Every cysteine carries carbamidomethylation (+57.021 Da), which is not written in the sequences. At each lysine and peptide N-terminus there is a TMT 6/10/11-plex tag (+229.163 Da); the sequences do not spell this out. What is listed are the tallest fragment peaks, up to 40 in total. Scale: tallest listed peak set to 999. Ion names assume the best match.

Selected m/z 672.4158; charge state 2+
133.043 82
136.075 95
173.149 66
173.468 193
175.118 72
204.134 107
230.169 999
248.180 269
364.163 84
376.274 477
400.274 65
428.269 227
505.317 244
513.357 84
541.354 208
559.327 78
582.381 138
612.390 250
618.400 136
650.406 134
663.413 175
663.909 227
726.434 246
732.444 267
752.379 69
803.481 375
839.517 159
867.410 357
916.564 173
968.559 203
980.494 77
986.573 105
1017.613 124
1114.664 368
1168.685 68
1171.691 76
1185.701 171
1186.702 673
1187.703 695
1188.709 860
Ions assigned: 230.169 is tag ion, 376.274 is y1, 803.481 is y5, 732.444 is y4, 612.390 is b4, 726.434 is b5, 505.317 is y2, 428.269 is b2, 663.909 is precursor-17^2, 541.354 is b3, 968.559 is b7, 663.413 is precursor-18^2, 916.564 is y6, 839.517 is b6, 618.400 is y3, 1017.613 is y7, 513.357 is a3, 400.274 is a2
Likeliest peptide: PTLANIEK
Probability: 99%
Alternatives: none
Mods: only the fixed ones | Backbone bonds with an ion: 7 of 7 | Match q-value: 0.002 | Source protein: Cytochrome c oxidase polypeptide V (CTHT_0001220, G0RZ05) | Position in protein: 31-38 | Species: Chaetomium thermophilum | Neutral mass: 1342.817 Da | Specificity: one end was not made by the enzyme

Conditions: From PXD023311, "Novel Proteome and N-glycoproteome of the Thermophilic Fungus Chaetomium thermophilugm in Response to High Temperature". organism=Thermochaetoides thermophila. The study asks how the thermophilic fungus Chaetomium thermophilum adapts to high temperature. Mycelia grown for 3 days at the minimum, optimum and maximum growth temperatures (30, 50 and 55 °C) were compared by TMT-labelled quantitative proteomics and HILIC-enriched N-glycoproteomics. Sample details: strain: CGMCC 3.17990; material: mycelium; medium: CCM medium; time: 3 days growth; temperature: 30, 50 and 55 °C mixed in one TMT set; fraction: 9. Proteolysis: trypsin. For these measurements the instrument was Q Exactive Plus and fragmentation was done by HCD.